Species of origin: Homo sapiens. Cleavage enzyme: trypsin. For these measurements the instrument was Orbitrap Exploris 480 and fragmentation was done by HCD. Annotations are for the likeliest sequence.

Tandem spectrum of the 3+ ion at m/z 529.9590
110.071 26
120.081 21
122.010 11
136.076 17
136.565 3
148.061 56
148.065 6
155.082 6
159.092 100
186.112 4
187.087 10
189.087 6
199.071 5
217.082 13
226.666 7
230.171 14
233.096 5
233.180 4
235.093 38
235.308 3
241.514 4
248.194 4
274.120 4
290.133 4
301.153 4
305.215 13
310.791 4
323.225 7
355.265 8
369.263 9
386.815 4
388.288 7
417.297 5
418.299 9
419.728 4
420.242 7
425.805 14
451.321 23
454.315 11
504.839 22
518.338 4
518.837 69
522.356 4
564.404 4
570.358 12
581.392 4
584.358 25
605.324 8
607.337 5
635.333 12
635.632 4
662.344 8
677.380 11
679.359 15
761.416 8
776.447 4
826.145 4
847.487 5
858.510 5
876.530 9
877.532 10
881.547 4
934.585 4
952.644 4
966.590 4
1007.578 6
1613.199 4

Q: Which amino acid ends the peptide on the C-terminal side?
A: E, glutamate.

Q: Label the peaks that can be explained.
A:
* 148.06 = y1+
* 235.09 = y2+
* 369.26 = b1++
* 425.81 = b2++
* 454.32 = b3++
* 518.84 = b4++
* 584.36 = b5++
* 217.08 = y2-H2O+
* 274.12 = internal WS
* 159.09 = imm. W
* 305.22 = tag ion

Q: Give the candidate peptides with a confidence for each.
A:
1. [+304.2071]-K[+304.2071]LGEMWSE - high

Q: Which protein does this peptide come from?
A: High mobility group protein B2 (HMGB2, P26583), residues 128 to 135.

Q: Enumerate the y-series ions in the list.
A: y1 and y2.

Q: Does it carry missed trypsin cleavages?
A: 1, on the C-terminal side of K1.

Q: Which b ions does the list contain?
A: b1, b2, b3, b4 and b5.